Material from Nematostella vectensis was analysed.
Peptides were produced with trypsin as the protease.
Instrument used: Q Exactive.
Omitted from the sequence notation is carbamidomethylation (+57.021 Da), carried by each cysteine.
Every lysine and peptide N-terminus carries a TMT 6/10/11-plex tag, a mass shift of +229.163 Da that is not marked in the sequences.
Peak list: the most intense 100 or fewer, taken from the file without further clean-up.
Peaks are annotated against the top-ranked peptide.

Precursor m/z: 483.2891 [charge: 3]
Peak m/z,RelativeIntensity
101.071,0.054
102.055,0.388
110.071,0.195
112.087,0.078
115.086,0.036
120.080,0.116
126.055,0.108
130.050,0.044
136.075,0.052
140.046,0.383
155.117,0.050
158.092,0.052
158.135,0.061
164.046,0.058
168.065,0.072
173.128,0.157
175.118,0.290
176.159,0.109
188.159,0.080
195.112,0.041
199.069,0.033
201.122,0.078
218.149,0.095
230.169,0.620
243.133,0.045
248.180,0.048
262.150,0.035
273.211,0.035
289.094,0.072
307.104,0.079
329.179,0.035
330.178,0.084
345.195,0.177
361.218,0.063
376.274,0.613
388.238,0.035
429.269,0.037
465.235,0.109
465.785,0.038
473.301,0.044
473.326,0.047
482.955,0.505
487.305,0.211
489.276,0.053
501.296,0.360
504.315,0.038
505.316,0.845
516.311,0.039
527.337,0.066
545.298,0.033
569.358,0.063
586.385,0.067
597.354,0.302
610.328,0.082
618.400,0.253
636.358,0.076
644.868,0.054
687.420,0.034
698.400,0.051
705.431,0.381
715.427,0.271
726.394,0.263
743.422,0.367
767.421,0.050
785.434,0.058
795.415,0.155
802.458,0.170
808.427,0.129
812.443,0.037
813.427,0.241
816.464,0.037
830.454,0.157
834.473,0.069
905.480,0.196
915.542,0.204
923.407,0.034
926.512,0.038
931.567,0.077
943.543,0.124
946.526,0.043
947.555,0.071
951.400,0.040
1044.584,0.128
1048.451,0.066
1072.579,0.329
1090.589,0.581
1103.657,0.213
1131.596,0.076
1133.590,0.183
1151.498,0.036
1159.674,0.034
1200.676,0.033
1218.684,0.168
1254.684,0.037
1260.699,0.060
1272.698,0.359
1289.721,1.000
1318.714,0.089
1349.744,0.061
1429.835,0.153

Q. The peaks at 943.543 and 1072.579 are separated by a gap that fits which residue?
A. gap=129.036; residue=glutamate (E); residue mass=129.043

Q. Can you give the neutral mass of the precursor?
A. 1446.845 Da, calculated as (m/z − 1.00728) × 3.

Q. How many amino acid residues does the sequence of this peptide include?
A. A total of 8 residues.

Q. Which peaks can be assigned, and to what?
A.
mz,ion
376.274,y1 +K
505.316,y2 +E
618.400,y3 +L
705.431,y4 +S
834.473,y5 +E
947.555,y6 +L
1103.657,y7 +R
345.195,b1 +D
501.296,b2 +R
743.422,b4 +LE
830.454,b5 +S
943.543,b6 +L
1072.579,b7 +E
487.305,y2-H2O
687.420,y4-H2O
816.464,y5-H2O
597.354,b3-NH3
726.394,b4-NH3
812.443,b5-H2O
813.427,b5-NH3
926.512,b6-NH3
473.301,a2
586.385,a3
715.427,a4
802.458,a5
915.542,a6
1044.584,a7
102.055,imm E
112.087,imm R-NH3
230.169,whole tag

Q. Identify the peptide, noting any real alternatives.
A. DRLESLEK [99%]

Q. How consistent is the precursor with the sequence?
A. The theoretical m/z is 483.2889, which gives an error of +0.5 ppm.